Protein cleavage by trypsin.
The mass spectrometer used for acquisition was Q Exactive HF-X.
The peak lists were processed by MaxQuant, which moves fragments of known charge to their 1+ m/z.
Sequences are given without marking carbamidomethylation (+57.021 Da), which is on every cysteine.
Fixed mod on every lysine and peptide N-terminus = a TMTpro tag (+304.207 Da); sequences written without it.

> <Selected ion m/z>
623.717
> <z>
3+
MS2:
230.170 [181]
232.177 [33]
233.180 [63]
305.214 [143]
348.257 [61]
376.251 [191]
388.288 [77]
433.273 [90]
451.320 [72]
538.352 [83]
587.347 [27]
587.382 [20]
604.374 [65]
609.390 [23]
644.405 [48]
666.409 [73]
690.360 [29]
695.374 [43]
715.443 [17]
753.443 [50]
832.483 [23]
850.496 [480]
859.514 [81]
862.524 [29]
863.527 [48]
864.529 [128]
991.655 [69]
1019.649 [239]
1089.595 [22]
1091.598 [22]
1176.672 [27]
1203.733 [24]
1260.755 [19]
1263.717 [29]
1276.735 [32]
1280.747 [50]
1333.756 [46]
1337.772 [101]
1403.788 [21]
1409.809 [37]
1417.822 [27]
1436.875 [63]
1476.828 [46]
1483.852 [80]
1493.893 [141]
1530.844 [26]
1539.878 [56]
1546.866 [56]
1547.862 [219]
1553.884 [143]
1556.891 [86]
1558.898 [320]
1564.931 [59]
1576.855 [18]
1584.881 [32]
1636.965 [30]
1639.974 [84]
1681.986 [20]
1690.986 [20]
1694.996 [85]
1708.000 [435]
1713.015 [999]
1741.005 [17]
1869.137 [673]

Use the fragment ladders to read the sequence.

The 3+ precursor at m/z 623.717 corresponds to a neutral mass of 1868.129 Da.

y-ion series, C-terminus onward, starting at 19.018 (water plus a proton):
y1 451.320: +432.302 = K(+304.21)
y2 538.352: +87.032 = S
y3 609.390: +71.038 = A
y4 666.409: +57.019 = G
y5 753.443: +87.034 = S
y6 850.496: +97.053 = P
y(n) 1436.875: +586.379 = a stretch that the mass alone does not identify
y(n) 1493.893: +57.018 = G
Mass difference, last y ion to MH+: 375.24 = A with the terminal +304.21

b series read N-terminus first; origin at a proton (1.007):
b1 376.251: +375.244 = A with the terminal +304.21
b2 433.273: +57.022 = G
b4 587.347: +154.074 = possibly G + P (order not shown)
b5 1019.649: +432.302 = K(+304.21)
b7 1203.733: +184.084 = possibly P + S (order not shown)
b8 1260.755: +57.022 = G
Gap from the last b ion to MH+ - H2O: 590.37 = a stretch that the mass alone does not identify

What the steps support is AG{154.074}KPSGASK; they leave the rest open.

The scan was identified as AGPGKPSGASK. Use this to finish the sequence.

154.074 = PG (calculated 154.074)
The peptide's calculated mass is 1868.130 Da.

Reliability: 99%
Fragment annotation:
- 1869.14: parent
- 850.50: y6
- 1019.65: b5
- 376.25: b1
- 305.21: intact tag
- 1493.89: y10
- 433.27: b2
- 538.35: y2
- 666.41: y4
- 451.32: y1
- 991.66: a5
- 1436.88: y9
- 348.26: a1
- 753.44: y5
- 644.41: internal GPGK
- 587.35: b4
- 1203.73: b7
- 832.48: y6-H2O
- 609.39: y3
- 587.38: internal PGK
- 1260.76: b8